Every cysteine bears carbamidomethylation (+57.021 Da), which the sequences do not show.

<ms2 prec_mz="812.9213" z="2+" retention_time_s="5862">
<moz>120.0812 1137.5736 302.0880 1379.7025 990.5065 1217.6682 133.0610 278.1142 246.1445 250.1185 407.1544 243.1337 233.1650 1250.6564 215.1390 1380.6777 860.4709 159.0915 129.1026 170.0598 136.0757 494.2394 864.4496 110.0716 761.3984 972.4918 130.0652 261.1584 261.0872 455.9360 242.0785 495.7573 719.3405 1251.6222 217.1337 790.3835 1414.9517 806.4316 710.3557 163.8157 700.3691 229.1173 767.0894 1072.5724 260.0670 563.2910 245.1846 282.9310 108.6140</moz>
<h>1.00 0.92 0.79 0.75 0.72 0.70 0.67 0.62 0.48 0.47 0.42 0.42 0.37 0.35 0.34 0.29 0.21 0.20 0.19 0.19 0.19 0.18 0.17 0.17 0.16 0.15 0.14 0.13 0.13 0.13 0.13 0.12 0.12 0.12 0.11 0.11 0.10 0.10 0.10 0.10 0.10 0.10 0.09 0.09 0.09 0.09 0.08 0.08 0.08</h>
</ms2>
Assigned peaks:
  110.07 imm(H)
  120.08 imm(F)
  133.06 y1
  215.14 internal-IE-CO
  229.12 y2-NH3
  233.17 internal-LF-CO
  243.13 internal-IE
  246.14 y2
  261.16 internal-LF
  494.24 b5
  495.76 b10(2+)
  719.34 b7
  790.38 b8
  972.49 b10-H2O
  990.51 b10
  1137.57 b11
  1250.66 b12
  1251.62 y11-NH3
  1379.70 b13
Top hit: DAGLHPQASLFIEIN
Estimated confidence: 99%
Mods: none
Chemical formula: C73H113N19O23
Theoretical neutral mass: 1623.8257 Da
Precursor mass error: +1.5 ppm
Matched intensity: 53%
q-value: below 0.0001
Neutral mass: 1623.828 Da
Stretches of unproven order: D1-H5, P6-Q7, S9-L10

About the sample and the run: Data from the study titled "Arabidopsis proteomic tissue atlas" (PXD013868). Sample organism: Arabidopsis thaliana. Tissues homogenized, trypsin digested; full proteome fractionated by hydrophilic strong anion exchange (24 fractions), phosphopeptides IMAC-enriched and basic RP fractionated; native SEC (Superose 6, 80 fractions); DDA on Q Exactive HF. Experimental condition: strain: Columbia-0; genotype: wild type. Digestion was done with trypsin. Which instrument and fragmentation? Q Exactive HF and HCD.